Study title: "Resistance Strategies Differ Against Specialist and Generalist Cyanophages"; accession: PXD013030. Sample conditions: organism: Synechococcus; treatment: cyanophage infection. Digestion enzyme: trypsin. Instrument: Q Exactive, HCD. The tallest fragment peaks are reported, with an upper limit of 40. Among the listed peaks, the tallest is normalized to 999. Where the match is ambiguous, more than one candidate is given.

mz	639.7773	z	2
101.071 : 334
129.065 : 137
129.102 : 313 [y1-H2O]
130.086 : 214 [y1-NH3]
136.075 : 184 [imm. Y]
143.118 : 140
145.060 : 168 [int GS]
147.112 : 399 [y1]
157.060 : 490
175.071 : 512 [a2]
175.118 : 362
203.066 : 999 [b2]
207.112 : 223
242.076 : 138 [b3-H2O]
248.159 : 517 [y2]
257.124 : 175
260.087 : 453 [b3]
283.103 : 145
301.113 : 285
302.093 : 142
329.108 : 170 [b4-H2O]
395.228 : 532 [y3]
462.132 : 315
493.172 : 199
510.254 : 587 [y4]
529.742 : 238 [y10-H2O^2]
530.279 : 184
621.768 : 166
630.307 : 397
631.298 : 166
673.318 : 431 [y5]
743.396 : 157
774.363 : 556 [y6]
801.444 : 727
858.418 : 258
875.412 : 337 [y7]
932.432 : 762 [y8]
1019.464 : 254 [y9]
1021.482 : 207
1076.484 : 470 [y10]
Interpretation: SDGSGTTYN[Deamidated]FTK (confidence 99%)
PTMs: deamidation on N9
Calculated mass: 1277.5412 Da
Precursor mass error: -0.9 ppm
Matched intensity: 61%
Bond coverage: 10 of 11
Residues the ladder does not order: S1-D2